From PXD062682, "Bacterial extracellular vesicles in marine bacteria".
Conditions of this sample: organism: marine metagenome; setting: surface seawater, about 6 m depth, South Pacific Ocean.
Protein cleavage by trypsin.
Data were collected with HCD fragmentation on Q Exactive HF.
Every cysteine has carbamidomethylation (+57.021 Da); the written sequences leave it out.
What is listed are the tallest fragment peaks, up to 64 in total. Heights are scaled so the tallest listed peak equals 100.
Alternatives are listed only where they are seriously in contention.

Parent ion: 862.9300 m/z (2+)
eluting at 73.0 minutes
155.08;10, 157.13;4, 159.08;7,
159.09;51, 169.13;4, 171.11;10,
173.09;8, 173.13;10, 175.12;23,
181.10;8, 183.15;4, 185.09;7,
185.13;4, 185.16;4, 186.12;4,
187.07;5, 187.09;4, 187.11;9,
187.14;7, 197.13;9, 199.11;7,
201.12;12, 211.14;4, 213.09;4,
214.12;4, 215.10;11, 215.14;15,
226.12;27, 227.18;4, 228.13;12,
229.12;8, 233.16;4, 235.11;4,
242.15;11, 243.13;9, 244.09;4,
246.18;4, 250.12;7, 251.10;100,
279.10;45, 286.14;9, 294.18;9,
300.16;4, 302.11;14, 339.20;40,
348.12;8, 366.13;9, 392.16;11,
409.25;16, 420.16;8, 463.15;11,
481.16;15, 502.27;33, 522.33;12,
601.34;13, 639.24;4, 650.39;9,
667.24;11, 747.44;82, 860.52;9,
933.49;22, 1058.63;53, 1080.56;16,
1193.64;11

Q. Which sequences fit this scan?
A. DYSDWPTIPQLYVK
Confidence: very high, 99%
Next best: n/a

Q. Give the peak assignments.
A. 246.18 = y2 | 409.25 = y3 | 522.33 = y4 | 650.39 = y5 | 747.44 = y6 | 860.52 = y7 | 1058.63 = y9 | 279.10 = b2 | 366.13 = b3 | 481.16 = b4 | 667.24 = b5 | 348.12 = b3-H2O | 463.15 = b4-H2O | 251.10 = a2 | 639.24 = a5 | 171.11 = int. PT-CO | 181.10 = int. PT-H2O | 183.15 = int. IP-CO | 187.14 = int. TI-CO | 197.13 = int. TI-H2O | 199.11 = int. PT | 211.14 = int. IP | 215.14 = int. TI | 226.12 = int. PQ | 242.15 = int. QL | 302.11 = int. DW | 339.20 = int. IPQ | 502.27 = int. PQLY | 601.34 = int. PQLYV | 159.09 = Imm-W

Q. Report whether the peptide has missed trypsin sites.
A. Zero missed sites.

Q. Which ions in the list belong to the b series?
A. b2, b3, b4 and b5.

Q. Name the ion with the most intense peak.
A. Peak m/z 251.10 -> a2: the first 2 residues (DY), charge 1+, minus CO.

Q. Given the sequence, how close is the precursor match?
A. The mass error is -0.2 ppm, as the calculated m/z is 862.9301.